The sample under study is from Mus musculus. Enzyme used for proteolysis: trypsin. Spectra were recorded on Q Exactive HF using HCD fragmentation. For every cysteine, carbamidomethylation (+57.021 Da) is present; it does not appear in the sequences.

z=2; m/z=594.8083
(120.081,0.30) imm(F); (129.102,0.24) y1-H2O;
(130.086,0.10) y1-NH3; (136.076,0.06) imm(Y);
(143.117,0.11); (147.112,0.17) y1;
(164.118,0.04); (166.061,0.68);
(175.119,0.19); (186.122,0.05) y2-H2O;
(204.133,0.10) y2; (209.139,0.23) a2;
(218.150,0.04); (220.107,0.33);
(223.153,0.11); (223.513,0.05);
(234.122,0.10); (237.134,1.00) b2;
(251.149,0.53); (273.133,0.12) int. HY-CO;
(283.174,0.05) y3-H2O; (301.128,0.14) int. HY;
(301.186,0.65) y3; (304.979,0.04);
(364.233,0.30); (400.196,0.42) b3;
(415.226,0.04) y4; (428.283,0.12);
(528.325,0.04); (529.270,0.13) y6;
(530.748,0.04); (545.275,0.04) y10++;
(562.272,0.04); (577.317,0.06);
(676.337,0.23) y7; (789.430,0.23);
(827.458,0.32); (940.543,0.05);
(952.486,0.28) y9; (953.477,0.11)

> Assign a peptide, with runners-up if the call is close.
VHYLFGGNPGK, very high, 99%

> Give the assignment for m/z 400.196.
It is b3 at m/z 400.196: the first 3 residues (VHY), charge 1+.

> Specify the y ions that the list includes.
y1, y2, y3, y4, y6, y7, y9 and y10.

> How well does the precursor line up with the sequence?
Calculation gives m/z 594.8116, hence an error of -5.6 ppm.